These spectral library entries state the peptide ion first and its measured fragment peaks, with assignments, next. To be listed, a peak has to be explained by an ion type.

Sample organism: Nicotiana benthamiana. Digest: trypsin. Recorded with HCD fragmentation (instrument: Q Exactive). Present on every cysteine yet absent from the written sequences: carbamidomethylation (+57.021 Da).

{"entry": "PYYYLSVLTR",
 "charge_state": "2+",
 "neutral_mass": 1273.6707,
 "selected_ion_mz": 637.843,
 "msms": [[1177.622, 35, "y9"], [1014.559, 100, "y8"], [851.496, 59, "y7"], [688.433, 38, "y6"], [587.249, 5, "b4"], [575.351, 32, "y5"], [559.254, 5, "a4"], [488.316, 6, "y4"], [424.185, 25, "b3"], [389.249, 4, "y3"], [372.224, 3, "y3-NH3"], [327.134, 6, "YY internal"], [299.138, 9, "YY-CO internal"], [276.165, 3, "y2"], [261.122, 58, "b2"], [233.128, 86, "a2"], [201.123, 3, "LS internal"], [187.107, 4, "SV internal"], [175.118, 12, "y1"]]}
Confidence: 0.99

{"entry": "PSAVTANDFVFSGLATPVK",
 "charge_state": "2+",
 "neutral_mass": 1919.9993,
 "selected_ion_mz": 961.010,
 "msms": [[1665.872, 19, "y16"], [1566.812, 81, "y15"], [1465.755, 50, "y14"], [1394.726, 60, "y13"], [1280.682, 36, "y12"], [1165.676, 37, "y11"], [1018.602, 28, "y10"], [919.526, 44, "y9"], [772.447, 28, "y8"], [756.359, 20, "b8"], [527.282, 18, "b6"], [515.321, 18, "y5"], [509.275, 16, "b6-H2O"], [456.247, 22, "b5"], [444.280, 28, "y4"], [355.196, 51, "b4"], [343.233, 51, "y3"], [327.202, 57, "a4"], [256.128, 100, "b3"], [238.118, 54, "b3-H2O"], [228.133, 21, "a3"], [185.091, 25, "b2"], [167.081, 16, "b2-H2O"]]}
Confidence: 0.99